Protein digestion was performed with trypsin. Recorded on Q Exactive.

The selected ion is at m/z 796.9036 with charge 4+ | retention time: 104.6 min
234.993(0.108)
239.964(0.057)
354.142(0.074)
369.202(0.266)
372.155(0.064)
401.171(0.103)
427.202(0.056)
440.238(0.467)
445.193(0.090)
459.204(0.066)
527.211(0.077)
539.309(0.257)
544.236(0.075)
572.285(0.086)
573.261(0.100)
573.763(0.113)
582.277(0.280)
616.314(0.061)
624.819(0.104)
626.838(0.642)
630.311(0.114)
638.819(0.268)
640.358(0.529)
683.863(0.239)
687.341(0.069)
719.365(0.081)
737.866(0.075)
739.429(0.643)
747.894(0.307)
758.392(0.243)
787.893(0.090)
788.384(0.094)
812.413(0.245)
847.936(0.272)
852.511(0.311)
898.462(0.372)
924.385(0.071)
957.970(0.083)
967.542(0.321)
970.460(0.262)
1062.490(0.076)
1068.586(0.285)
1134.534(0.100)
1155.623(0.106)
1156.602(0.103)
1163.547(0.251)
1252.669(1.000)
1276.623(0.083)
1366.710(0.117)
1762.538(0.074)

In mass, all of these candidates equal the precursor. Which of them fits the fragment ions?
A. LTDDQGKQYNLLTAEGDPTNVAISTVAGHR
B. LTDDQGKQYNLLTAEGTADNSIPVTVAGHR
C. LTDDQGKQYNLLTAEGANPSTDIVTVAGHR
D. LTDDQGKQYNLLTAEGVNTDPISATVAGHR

Option C: LTDDQGKQYNLLTAEGANPSTDIVTVAGHR. Matched b and y ions stand at 15 for A, 16 for B, 23 for C and 15 for D.

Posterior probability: 99%
Annotated peaks: y12 = 1252.669, y7 = 739.429, y12++ = 626.838, y6 = 640.358, y4 = 440.238, y18++ = 898.462, y9 = 967.542, y8 = 852.511, y15++ = 747.894, y10 = 1068.586, b10++ = 582.277, y17++ = 847.936, b11++ = 638.819, y3 = 369.202, y5 = 539.309, b10 = 1163.547, y16++ = 812.413, y13++ = 683.863, y13 = 1366.710, b11-NH3++ = 630.311, b10-NH3++ = 573.763, y11 = 1155.623, internal-PSTD = 401.171, b5 = 573.261, b4 = 445.193, b11 = 1276.623, b18-H2O++ = 957.970, internal-EGAN = 372.155